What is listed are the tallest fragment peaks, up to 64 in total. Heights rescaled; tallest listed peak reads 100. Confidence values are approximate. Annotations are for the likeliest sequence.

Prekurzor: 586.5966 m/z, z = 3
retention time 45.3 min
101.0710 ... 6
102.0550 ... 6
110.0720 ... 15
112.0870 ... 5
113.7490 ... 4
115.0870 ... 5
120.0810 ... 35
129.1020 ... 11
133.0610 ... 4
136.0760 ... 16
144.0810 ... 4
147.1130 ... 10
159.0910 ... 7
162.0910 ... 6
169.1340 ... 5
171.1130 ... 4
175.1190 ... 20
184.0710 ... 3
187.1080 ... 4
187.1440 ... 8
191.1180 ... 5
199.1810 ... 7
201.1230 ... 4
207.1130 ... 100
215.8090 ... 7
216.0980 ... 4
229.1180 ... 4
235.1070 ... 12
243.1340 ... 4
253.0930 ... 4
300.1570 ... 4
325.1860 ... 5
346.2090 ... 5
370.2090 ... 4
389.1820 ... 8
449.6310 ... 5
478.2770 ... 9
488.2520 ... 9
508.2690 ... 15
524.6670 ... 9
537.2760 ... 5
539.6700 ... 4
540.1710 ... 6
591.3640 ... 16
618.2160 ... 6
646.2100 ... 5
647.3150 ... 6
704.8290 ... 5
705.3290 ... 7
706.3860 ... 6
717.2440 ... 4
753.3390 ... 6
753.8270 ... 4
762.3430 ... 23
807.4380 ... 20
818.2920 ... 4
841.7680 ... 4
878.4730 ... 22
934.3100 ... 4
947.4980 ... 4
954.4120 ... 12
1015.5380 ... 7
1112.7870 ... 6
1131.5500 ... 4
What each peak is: y1 at 175.12; y4 at 478.28; y5 at 591.36; y6 at 706.39; y7 at 807.44; y8 at 878.47; y9 at 1015.54; y9²⁺ at 508.27; y11²⁺ at 647.32; y12²⁺ at 704.83; y13²⁺ at 762.34; b2 at 235.11; y13-H2O²⁺ at 753.34; y13-NH3²⁺ at 753.83; a2 at 207.11; IG internal at 171.11; DI-CO internal at 201.12; DI internal at 229.12; DH internal at 253.09; Imm-H at 110.07; Imm-R-NH3 at 112.09; Imm-F at 120.08; Imm-Y at 136.08; y12²⁺ isotope at 705.33
Shortlist:
1. SFDDYDHATDIGFVR 0.99
Modified residues: none
Formula: C78H108N20O27
Calculated mass: 1756.7693 Da
Precursor error: -0.7 ppm
Intensity explained: 62%
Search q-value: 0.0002
Source protein: ESX-1 secretion system protein EccE1 (eccE1, P9WJE9)

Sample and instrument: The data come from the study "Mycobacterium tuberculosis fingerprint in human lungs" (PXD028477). The study covers Homo sapiens and Mycobacterium tuberculosis H37Rv. The digestion used trypsin. Analysis was carried out on Q Exactive HF-X.